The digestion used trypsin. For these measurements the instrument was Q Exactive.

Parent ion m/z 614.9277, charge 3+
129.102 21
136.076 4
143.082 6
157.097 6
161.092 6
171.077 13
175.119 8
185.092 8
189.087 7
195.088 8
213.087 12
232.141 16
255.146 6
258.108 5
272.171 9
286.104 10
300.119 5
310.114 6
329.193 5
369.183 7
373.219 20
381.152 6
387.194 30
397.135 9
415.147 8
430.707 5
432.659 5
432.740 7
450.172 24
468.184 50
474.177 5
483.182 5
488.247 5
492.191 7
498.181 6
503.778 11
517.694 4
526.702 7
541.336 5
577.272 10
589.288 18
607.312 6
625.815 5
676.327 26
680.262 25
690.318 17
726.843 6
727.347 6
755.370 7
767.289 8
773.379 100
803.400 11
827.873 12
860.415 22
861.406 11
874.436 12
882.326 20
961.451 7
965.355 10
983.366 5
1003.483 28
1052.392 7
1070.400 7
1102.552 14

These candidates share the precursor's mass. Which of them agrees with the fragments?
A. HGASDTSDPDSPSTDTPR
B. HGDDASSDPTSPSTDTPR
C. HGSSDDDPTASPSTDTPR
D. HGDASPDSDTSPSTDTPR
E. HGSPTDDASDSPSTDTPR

D; HGDASPDSDTSPSTDTPR. Per candidate, the matched b and y ions number 15 for A, 17 for B, 14 for C, 21 for D and 14 for E.

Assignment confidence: very high
Annotated peaks:
157.097 internal-SP-CO
161.092 internal-TS-CO
171.077 internal-TS-H2O
175.119 y1+
185.092 internal-SP
189.087 internal-TS
195.088 b2+
213.087 internal-PD
255.146 y2-NH3+
272.171 y2+
300.119 internal-SPD
310.114 b3+
373.219 y3+
381.152 b4+
387.194 y7++
415.147 internal-PDSD
430.707 y8++
432.659 b9-H2O++
450.172 b5-H2O+
468.184 b5+
483.182 b10-H2O++
488.247 y4+
492.191 b10++
526.702 b11-H2O++
589.288 y5+
676.327 y6+
680.262 b7+
755.370 y7-H2O+
767.289 b8+
773.379 y7+
860.415 y8+
882.326 b9+
961.451 y9+
965.355 b10-H2O+
983.366 b10+
1052.392 b11-H2O+
1070.400 b11+